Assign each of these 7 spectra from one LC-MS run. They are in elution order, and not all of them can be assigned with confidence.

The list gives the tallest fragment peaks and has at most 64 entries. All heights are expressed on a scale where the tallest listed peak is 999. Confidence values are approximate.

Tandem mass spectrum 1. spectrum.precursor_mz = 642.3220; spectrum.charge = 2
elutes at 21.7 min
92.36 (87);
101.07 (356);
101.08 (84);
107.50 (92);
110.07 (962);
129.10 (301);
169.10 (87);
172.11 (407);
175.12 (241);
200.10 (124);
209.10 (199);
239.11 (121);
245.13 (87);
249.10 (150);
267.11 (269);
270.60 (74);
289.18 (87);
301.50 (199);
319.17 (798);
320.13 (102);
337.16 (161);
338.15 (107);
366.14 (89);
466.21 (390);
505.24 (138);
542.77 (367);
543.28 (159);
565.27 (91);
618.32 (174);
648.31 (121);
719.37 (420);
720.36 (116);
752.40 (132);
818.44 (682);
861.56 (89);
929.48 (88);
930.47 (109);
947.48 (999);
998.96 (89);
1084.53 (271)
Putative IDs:
1. [Carbamidomethyl]-AAHEVTLADGSR, moderate
Peak assignments:
175.12  y1
319.17  y3
505.24  y5
618.32  y6
719.37  y7
818.44  y8
947.48  y9
1084.53  y10
542.77  y10^2
200.10  b2
337.16  b3
466.21  b4
565.27  b5
245.13  y2-NH3
648.31  b6-H2O
101.07  a1
172.11  a2
209.10  internal-AH
239.11  internal-HE-CO
249.10  internal-HE-H2O
267.11  internal-HE
320.13  internal-AHE-H2O
338.15  internal-AHE
110.07  H immonium

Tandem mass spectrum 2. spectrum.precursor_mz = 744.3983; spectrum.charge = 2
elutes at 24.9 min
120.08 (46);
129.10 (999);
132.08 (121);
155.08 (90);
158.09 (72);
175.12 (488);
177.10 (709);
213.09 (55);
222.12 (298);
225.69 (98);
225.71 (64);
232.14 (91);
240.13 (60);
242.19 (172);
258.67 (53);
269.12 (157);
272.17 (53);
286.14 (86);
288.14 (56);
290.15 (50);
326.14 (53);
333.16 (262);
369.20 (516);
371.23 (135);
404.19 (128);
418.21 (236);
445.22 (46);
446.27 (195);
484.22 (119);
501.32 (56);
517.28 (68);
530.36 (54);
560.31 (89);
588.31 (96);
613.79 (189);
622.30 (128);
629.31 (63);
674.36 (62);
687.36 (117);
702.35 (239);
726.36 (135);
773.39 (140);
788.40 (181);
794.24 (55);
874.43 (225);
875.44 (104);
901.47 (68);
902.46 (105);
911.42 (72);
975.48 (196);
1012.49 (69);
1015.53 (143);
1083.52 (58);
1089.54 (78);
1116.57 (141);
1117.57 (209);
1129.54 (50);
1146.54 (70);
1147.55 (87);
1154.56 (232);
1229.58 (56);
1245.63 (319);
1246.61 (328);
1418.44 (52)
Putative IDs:
1. LKETNLNNNSALR selected as M+1, weak
2. LKETN[Deamidated]LNNNSALR, very weak
Either deamidation, or the instrument picked a heavier isotope.
Peak assignments for the leading candidate:
175.12  y1
446.27  y4
560.31  y5
674.36  y6
788.40  y7
901.47  y8
1015.53  y9
1116.57  y10
1245.63  y11
687.36  y12^2
242.19  b2
371.23  b3
158.09  y1-NH3
1117.57  y10 M+1

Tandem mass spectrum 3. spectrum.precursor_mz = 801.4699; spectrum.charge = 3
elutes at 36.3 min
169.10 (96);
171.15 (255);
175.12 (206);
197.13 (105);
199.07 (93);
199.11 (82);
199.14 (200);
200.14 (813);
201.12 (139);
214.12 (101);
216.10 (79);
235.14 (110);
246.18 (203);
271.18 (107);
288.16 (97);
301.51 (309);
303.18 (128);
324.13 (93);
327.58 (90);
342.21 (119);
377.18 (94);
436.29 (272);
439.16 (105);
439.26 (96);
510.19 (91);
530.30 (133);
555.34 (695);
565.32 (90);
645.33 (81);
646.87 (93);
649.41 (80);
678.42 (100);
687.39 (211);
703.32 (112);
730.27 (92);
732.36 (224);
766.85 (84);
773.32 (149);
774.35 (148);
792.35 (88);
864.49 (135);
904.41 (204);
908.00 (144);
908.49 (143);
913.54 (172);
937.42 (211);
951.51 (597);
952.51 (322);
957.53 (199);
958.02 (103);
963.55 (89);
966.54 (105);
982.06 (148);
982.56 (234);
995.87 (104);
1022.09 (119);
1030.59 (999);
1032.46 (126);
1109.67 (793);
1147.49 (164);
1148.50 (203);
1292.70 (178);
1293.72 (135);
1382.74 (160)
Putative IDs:
1. AAAKPPLKELGTDPVSERPVVVK selected as M+1, strong
Elemental formula: C108H185N29O32 | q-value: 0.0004
Peak assignments:
246.18  y2
913.54  y8
1109.67  y10
555.34  y10^2
1382.74  y13
982.06  y18^2
1030.59  y19^2
214.12  b3
342.21  b4
439.26  b5
649.41  b7
1292.70  b13
646.87  b13^2
1022.09  y19-NH3^2
530.30  b11-NH3^2
271.18  internal-AAK
436.29  internal-KPPL
982.56  y18^2 M+1

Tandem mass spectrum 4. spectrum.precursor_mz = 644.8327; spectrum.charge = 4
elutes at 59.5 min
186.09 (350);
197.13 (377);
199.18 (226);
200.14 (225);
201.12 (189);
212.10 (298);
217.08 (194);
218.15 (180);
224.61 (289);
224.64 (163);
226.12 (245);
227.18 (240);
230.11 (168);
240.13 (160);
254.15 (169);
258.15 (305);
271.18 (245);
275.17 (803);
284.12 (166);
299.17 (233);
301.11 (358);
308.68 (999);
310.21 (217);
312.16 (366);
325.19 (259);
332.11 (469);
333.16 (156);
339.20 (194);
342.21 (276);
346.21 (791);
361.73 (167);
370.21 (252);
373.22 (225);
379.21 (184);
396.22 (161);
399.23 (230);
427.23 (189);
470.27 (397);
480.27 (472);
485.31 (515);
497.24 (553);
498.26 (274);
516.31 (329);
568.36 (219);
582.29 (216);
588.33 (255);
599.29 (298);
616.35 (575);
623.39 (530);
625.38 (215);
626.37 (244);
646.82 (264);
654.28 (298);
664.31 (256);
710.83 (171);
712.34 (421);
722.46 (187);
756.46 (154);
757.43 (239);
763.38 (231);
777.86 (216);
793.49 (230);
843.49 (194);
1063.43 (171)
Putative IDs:
1. NAKPVIVATQMMESMITN[Deamidated]SRPTR, strong
Elemental formula: C107H186N32O35S3 | Mass error: +3.7 ppm | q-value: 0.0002
Peak assignments:
373.22  y3
616.35  y5
308.68  y5^2
582.29  y10^2
646.82  y11^2
712.34  y12^2
777.86  y13^2
186.09  b2
623.39  b6
722.46  b7
361.73  b7^2
793.49  b8
310.21  internal-PVI

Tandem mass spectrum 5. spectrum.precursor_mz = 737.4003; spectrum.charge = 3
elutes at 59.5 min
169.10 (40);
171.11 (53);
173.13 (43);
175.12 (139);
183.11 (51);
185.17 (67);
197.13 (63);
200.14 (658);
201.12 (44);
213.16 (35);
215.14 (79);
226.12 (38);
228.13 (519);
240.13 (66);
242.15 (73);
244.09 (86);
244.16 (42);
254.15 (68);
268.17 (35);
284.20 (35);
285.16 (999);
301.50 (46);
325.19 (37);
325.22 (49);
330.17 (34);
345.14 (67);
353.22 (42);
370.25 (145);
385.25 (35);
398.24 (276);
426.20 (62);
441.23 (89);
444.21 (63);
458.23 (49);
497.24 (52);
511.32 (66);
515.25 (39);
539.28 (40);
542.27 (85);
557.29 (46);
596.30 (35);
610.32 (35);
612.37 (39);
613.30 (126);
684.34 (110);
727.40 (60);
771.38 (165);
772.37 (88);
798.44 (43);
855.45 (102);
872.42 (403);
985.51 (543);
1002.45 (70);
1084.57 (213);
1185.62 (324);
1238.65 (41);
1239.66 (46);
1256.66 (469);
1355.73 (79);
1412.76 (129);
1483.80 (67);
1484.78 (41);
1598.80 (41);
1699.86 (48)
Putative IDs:
1. [Carbamidomethyl]-VAGILTDAGVATVITSAATHER, moderate
Peak assignments:
175.12  y1
441.23  y3
542.27  y4
613.30  y5
684.34  y6
771.38  y7
872.42  y8
985.51  y9
1084.57  y10
1185.62  y11
1256.66  y12
1355.73  y13
1412.76  y14
1483.80  y15
1598.80  y16
1699.86  y17
228.13  b2
285.16  b3
398.24  b4
511.32  b5
612.37  b6
727.40  b7
798.44  b8
855.45  b9
1238.65  y12-H2O
200.14  a2
370.25  a4
171.11  internal-GI
173.13  internal-TV-CO
183.11  internal-TV-H2O
185.17  internal-VI-CO
197.13  internal-LT-H2O
201.12  internal-TV
213.16  internal-VI
215.14  internal-LT
242.15  internal-AGI
244.09  internal-DAG
284.20  internal-GIL
330.17  internal-LTD
345.14  internal-TDAG
385.25  internal-GILT
1239.66  y12-H2O M+1

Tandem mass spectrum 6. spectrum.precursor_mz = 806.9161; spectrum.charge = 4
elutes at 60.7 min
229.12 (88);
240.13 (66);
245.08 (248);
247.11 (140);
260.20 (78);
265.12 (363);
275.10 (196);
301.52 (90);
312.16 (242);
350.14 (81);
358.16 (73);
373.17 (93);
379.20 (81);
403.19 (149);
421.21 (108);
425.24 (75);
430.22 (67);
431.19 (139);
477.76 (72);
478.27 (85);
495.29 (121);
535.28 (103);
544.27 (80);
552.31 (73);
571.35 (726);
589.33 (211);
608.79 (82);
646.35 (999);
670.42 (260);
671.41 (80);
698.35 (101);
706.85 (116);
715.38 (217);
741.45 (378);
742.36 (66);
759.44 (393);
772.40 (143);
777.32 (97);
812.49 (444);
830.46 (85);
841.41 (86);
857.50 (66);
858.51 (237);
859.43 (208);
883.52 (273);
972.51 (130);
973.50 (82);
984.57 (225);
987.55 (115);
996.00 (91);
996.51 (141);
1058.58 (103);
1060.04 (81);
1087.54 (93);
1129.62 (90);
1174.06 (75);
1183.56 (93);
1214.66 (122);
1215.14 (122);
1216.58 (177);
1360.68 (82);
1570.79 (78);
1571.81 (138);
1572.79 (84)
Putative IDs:
1. EYGVSQMPIVKPGAGHPDVMAAEVIGSVVER selected as M+2, strong
Elemental formula: C141H228N38O44S2 | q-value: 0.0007
Peak assignments:
589.33  y5
646.35  y6
759.44  y7
858.51  y8
987.55  y9
1058.58  y10
1129.62  y11
1571.81  y15
996.00  y20^2
1060.04  y21^2
1214.66  y24^2
350.14  b3
275.10  b2-H2O
431.19  b4-H2O
777.32  b7-H2O
1174.06  b23-H2O^2
265.12  a2
312.16  internal-PDV

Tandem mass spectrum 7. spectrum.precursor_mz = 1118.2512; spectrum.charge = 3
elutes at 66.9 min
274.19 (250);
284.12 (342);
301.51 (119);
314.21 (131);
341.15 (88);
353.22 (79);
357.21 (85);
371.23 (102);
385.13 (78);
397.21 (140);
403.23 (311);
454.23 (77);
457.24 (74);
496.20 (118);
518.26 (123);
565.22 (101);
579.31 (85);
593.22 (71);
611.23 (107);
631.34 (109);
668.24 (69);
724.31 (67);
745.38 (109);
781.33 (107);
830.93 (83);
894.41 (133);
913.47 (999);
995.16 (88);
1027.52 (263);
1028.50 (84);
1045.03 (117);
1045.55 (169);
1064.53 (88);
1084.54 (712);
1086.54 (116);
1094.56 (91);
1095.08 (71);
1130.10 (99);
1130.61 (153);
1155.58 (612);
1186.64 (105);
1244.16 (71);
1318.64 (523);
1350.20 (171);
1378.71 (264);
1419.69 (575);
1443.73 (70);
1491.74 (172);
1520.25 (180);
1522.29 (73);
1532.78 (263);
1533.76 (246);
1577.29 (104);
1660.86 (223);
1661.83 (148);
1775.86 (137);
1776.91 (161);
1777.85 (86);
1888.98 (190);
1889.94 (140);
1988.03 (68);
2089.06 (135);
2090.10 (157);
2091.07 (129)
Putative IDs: no reliable match

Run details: The material is from Streptomyces peucetius subsp. caesius. Digestion enzyme: trypsin. Fragmentation by HCD; spectra measured on Q Exactive HF.